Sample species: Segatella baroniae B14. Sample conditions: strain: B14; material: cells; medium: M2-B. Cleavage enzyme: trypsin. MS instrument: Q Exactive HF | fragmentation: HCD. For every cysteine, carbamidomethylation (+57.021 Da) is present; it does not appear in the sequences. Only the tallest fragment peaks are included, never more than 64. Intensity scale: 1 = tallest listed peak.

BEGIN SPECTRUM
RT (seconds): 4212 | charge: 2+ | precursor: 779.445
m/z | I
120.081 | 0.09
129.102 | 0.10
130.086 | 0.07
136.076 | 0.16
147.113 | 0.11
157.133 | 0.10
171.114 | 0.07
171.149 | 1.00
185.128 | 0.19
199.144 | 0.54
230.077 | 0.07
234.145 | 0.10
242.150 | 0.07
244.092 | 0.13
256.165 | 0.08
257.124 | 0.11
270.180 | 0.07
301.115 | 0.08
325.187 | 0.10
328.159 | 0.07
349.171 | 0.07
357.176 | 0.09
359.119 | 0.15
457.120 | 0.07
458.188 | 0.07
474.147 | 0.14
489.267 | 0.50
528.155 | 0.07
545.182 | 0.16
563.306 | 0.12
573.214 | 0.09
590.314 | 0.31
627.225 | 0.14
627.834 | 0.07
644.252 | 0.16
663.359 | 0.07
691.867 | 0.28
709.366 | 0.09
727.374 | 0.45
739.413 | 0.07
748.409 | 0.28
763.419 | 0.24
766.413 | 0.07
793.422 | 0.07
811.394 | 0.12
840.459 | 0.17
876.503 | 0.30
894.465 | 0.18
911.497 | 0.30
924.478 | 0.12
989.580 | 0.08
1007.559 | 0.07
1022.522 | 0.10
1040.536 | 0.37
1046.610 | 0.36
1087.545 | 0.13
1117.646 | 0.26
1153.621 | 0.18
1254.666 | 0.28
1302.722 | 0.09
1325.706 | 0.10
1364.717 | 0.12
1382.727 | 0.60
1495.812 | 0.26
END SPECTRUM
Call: LAAGQAGIISLTLDSK
Probability correct: 99%
Matched intensity: 20% | Backbone bonds with an ion: 11 of 15 | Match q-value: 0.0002 | Protein match: HYDIN/VesB/CFA65-like Ig-like domain-containing protein (PBR_1633, D8DVM6) | Organism: Segatella baroniae
Assignments:
* 1046.61 = y10
* 876.50 = y8
* 1117.65 = y11
* 763.42 = y7
* 185.13 = b2
* 563.31 = y5
* 147.11 = y1
* 129.10 = y1-H2O
* 234.15 = y2
* 157.13 = a2
* 1302.72 = y13
* 989.58 = y9
* 256.17 = b3
* 130.09 = y1-NH3
* 349.17 = y3
Further peaks fit a co-eluting peptide: VVADNEDVIGATIEAIHTPSGTK [z=3] - b2 199.14, b3 270.18, y5 489.27, y6 590.31, y7 727.37, y8 840.46, y9 911.50, y10 1040.54, y11 1153.62, y12 1254.67, y13 1325.71, y14 1382.73, y15 1495.81